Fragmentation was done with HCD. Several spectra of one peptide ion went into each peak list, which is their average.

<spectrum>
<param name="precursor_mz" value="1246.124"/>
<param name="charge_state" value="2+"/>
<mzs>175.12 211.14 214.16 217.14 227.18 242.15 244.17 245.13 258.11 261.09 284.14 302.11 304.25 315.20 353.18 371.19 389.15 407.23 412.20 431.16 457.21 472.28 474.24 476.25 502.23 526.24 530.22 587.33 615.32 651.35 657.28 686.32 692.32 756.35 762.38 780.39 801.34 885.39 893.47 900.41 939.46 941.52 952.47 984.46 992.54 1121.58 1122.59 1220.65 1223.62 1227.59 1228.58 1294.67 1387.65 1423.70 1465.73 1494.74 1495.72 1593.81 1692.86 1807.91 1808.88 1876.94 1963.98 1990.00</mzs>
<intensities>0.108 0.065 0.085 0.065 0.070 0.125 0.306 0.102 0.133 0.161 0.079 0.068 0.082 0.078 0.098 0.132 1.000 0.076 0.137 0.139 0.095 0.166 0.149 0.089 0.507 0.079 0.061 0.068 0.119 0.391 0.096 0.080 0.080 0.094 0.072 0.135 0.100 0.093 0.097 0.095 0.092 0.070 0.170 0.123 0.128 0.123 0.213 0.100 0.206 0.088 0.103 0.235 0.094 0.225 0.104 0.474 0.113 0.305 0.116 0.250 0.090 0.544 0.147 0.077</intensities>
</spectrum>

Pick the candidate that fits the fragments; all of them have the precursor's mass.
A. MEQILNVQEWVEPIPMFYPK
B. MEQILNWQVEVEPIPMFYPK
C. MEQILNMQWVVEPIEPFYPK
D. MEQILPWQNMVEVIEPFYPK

MEQILPWQNMVEVIEPFYPK (D).

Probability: 99%
Fragment ions: {"y2": 244.17, "y3": 407.23, "y5": 651.35, "y6": 780.39, "y7": 893.47, "y8": 992.54, "y9": 1121.58, "y10": 1220.65, "y12": 1465.73, "y13": 1593.81, "y15": 1876.94, "y16": 1990.00, "b2": 261.09, "b3": 389.15, "b4": 502.23, "b5": 615.32, "y6-H2O": 762.38, "a4": 474.24, "a5": 587.33, "LP internal": 211.14, "QI-CO internal": 214.16, "PF-CO internal": 217.14, "IL internal": 227.18, "QI internal": 242.15, "PF internal": 245.13, "EQ internal": 258.11, "PW internal": 284.14, "EQI-H2O internal": 353.18, "EQI internal": 371.19, "PWQ internal": 412.20, "PWQN internal": 526.24, "PWQNM internal": 657.28, "PWQNMV internal": 756.35}